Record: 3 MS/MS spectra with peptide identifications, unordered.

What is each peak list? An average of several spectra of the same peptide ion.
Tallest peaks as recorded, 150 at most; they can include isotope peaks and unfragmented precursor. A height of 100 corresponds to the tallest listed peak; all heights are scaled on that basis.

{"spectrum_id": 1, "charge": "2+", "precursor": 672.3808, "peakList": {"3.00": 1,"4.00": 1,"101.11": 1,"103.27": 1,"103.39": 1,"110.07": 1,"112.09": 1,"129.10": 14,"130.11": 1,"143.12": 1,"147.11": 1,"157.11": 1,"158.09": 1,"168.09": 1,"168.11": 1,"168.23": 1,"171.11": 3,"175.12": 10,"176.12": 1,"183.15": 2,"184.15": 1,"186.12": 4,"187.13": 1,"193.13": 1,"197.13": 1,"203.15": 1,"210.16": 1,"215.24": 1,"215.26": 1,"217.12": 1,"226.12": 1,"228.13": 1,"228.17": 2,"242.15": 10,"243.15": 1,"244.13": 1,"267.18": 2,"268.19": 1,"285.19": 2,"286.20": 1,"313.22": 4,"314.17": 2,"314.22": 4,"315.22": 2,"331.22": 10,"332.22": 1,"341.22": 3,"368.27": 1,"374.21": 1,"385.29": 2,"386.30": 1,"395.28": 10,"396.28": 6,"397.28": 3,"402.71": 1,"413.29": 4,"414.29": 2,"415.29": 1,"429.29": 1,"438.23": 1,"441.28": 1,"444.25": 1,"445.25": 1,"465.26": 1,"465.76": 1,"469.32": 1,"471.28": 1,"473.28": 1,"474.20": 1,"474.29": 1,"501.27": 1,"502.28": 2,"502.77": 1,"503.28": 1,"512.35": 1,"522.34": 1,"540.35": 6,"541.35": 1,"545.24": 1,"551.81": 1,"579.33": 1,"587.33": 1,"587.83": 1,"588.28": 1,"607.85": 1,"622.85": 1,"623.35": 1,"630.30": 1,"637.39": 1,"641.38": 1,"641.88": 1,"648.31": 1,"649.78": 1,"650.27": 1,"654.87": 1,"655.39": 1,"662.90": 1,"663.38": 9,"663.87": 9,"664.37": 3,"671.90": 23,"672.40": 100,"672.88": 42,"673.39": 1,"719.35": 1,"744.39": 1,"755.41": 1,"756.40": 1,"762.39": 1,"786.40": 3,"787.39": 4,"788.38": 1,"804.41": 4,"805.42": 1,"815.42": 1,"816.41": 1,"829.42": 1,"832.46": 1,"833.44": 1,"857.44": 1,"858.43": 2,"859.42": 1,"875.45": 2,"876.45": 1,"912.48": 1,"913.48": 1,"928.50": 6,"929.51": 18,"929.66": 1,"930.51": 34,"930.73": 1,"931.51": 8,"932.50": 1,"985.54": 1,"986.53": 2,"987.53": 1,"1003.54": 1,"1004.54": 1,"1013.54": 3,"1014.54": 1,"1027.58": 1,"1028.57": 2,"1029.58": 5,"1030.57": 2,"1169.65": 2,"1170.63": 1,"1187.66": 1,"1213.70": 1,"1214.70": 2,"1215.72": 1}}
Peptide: VAAVKAPGFGDRR
Confidence: 99%
Formula: C59H98N20O16 | Species: Escherichia coli
Interpreted peaks: 101.11 is immonium K, 112.09 is immonium R-NH3, 143.12 is a2, 157.11 is y1-H2O, 158.09 is y1-NH3, 171.11 is b2, 175.12 is y1, 176.12 is y1 M+1, 226.12 is int. APG, 242.15 is b3, 243.15 is b3 M+1, 313.22 is a4, 331.22 is y2, 332.22 is y2 M+1, 341.22 is b4, 402.71 is y7(2+), 438.23 is y8(2+), 469.32 is b5, 474.20 is int. PGFGD, 502.28 is y9(2+), 502.77 is y9(2+) M+1, 503.28 is y9(2+) M+2, 512.35 is a6, 522.34 is b6-H2O, 540.35 is b6, 541.35 is b6 M+1, 551.81 is y10(2+), 587.33 is y11(2+), 587.83 is y11(2+) M+1, 622.85 is y12(2+), 623.35 is y12(2+) M+1, 630.30 is int. PGFGDR, 663.38 is precursor-H2O(2+), 663.87 is precursor-H2O(2+) M+1, 664.37 is precursor-H2O(2+) M+2, 786.40 is y7-H2O, 787.39 is y7-NH3, 788.38 is y7-NH3 M+1, 804.41 is y7, 805.42 is y7 M+1, 857.44 is y8-H2O, 858.43 is y8-NH3, 859.42 is y8-NH3 M+1, 875.45 is y8, 876.45 is y8 M+1, 985.54 is y9-H2O, 986.53 is y9-NH3, 987.53 is y9-NH3 M+1, 1003.54 is y9, 1004.54 is y9 M+1, 1013.54 is b11, 1014.54 is b11 M+1, 1169.65 is b12, 1170.63 is b12 M+1

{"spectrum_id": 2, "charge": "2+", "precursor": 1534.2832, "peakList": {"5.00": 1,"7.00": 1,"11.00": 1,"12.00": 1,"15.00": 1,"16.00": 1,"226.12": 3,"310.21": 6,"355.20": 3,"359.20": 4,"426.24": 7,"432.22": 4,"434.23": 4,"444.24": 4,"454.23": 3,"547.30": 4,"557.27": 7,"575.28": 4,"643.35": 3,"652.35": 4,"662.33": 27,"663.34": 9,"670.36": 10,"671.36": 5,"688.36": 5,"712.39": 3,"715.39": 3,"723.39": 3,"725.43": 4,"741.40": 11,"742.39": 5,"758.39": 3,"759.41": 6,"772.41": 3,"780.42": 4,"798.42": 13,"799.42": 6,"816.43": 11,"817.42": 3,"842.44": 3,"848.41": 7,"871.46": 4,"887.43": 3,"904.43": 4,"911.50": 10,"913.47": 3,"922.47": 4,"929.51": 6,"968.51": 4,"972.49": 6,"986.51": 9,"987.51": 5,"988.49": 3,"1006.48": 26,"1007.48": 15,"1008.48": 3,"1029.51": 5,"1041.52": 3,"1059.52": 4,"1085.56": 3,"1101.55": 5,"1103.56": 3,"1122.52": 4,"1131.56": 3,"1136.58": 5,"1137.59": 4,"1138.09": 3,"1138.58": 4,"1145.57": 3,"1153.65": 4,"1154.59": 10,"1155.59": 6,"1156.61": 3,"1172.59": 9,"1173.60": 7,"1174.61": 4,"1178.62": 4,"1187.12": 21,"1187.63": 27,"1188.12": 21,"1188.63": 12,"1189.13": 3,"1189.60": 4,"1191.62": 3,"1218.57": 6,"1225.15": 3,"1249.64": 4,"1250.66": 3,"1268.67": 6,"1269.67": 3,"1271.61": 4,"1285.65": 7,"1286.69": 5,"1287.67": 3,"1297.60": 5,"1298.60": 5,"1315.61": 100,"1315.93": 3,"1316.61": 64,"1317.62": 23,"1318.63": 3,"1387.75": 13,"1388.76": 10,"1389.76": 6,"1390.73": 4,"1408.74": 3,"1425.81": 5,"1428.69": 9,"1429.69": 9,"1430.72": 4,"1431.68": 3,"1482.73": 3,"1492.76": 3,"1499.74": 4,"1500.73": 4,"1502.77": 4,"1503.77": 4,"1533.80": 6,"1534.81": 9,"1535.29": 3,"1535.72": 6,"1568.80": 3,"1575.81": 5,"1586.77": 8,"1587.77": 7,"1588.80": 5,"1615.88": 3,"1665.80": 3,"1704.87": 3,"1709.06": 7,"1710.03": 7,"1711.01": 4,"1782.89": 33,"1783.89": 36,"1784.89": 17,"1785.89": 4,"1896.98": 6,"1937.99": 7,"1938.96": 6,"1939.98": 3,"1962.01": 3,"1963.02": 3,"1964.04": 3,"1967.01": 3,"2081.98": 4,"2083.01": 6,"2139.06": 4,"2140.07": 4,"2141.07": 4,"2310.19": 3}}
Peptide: TVTAAMLAGLGDALPVSALPPDGTWPMGTTR
Confidence: 99%
Formula: C135H219N35O42S2 | Species: Escherichia coli
Interpreted peaks: 310.21 is int. LPV, 355.20 is b4-H2O, 359.20 is y3-H2O, 426.24 is b5-H2O, 434.23 is y4, 444.24 is b5, 557.27 is b6-H2O, 575.28 is b6, 662.33 is y6, 663.34 is y6 M+1, 670.36 is b7-H2O, 671.36 is b7-H2O M+1, 688.36 is b7, 741.40 is b8-H2O, 742.39 is b8-H2O M+1, 759.41 is b8, 798.42 is b9-H2O, 799.42 is b9-H2O M+1, 816.43 is b9, 817.42 is b9 M+1, 848.41 is y7, 911.50 is b10-H2O, 929.51 is b10, 968.51 is b11-H2O, 1006.48 is y9, 1007.48 is y9 M+1, 1008.48 is y9 M+2, 1041.52 is y20(2+), 1101.55 is b12, 1154.59 is b13-H2O, 1155.59 is b13-H2O M+1, 1172.59 is b13, 1173.60 is b13 M+1, 1174.61 is b13 M+2, 1218.57 is y11, 1297.60 is y12-H2O, 1298.60 is y12-NH3, 1315.61 is y12, 1316.61 is y12 M+1, 1317.62 is y12 M+2, 1318.63 is y12 M+3, 1428.69 is y13, 1429.69 is y13 M+1, 1430.72 is y13 M+2, 1499.74 is y14, 1500.73 is y14 M+1, 1586.77 is y15, 1587.77 is y15 M+1, 1782.89 is y17, 1783.89 is y17 M+1, 1784.89 is y17 M+2, 1785.89 is y17 M+3, 1967.01 is y19, 2139.06 is y21, 2140.07 is y21 M+1, 2141.07 is y21 M+2

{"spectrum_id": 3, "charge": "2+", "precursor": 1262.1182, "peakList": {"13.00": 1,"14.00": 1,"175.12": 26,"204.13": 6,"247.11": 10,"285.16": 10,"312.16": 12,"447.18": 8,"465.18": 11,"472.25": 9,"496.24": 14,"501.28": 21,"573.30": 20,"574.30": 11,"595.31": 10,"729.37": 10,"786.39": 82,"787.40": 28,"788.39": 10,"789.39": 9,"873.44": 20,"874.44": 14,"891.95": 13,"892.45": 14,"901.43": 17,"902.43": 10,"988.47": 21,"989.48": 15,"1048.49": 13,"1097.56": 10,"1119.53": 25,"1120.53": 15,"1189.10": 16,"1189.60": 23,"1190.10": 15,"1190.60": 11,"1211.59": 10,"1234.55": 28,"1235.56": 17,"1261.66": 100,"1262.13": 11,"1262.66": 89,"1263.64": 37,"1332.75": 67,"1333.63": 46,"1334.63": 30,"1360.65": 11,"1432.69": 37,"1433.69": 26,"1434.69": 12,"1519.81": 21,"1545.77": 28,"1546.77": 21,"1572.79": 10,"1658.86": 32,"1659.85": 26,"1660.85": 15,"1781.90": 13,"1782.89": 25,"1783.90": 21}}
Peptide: VM[Oxidation]SMVDSVLLVVDAFDGPMPQTR
Confidence: 90%
Not ruled out: VMSM[Oxidation]VDSVLLVVDAFDGPMPQTR (prob. 10%)
Localization is not certain.
Formula: C109H179N27O35S3 | Species: Escherichia coli
Interpreted peaks for the first candidate: 175.12 is y1, 247.11 is b2, 465.18 is b4, 501.28 is y4, 729.37 is y6, 786.39 is y7, 787.40 is y7 M+1, 788.39 is y7 M+2, 789.39 is y7 M+3, 1048.49 is y9, 1119.53 is y10, 1120.53 is y10 M+1, 1234.55 is y11, 1235.56 is y11 M+1, 1262.13 is precursor(2+), 1333.63 is y12, 1334.63 is y12 M+1, 1432.69 is y13, 1433.69 is y13 M+1, 1434.69 is y13 M+2, 1545.77 is y14, 1546.77 is y14 M+1, 1658.86 is y15, 1659.85 is y15 M+1, 1660.85 is y15 M+2

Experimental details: The sample was prepared from Escherichia coli. Fragmentation mode: HCD.